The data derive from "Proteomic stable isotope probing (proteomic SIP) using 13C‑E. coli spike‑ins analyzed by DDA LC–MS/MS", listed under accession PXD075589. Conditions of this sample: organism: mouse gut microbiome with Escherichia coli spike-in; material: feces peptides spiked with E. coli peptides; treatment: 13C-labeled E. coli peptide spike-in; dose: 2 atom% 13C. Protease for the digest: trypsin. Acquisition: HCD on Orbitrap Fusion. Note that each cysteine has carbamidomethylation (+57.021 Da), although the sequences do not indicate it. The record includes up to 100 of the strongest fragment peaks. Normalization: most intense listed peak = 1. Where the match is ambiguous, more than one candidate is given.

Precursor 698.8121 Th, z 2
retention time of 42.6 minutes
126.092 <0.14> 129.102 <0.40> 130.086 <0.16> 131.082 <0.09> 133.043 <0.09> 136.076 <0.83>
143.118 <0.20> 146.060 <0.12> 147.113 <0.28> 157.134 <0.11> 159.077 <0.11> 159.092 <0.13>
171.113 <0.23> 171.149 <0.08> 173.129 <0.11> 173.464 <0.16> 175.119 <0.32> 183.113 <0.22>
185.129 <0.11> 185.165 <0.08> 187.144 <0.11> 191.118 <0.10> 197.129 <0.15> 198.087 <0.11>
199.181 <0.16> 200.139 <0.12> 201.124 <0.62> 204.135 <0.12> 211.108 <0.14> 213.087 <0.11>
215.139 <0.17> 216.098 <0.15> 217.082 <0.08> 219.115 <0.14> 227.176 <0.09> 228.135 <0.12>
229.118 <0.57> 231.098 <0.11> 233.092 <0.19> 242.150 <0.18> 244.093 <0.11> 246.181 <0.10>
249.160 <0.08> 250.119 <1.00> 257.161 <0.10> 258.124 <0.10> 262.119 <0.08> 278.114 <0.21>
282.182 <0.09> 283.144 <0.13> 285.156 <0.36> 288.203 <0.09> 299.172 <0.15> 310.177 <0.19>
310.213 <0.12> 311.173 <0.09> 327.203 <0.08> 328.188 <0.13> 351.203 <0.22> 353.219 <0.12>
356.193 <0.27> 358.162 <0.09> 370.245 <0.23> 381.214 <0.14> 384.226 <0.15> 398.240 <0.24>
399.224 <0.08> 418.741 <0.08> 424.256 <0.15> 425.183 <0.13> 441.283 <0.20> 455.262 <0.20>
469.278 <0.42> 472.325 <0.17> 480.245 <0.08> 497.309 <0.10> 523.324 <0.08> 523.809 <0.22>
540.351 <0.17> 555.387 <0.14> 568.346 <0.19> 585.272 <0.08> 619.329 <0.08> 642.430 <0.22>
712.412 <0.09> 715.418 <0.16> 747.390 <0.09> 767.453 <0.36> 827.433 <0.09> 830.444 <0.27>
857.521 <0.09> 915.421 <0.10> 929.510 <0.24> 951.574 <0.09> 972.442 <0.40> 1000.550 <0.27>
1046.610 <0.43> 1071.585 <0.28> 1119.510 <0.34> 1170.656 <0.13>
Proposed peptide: NYFGGTNYEFGK, 0.99
PTMs: none; Molecular formula: C65H85N15O20; Calculated mass: 1395.6095 Da; Share of listed intensity explained: 25%; Backbone bonds with an ion: 7 of 11; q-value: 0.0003; Measured neutral mass: 1395.610 Da
Interpreted peaks: y1 147.113, y2 204.135, y3 351.203, y4 480.245, y8 915.421, y9 972.442, y10 1119.510, b2 278.114, b3 425.183, y1-H2O 129.102, y1-NH3 130.086, a2 250.119, GGT-H2O internal 198.087, GGT internal 216.098, FGG internal 262.119, immonium Y 136.076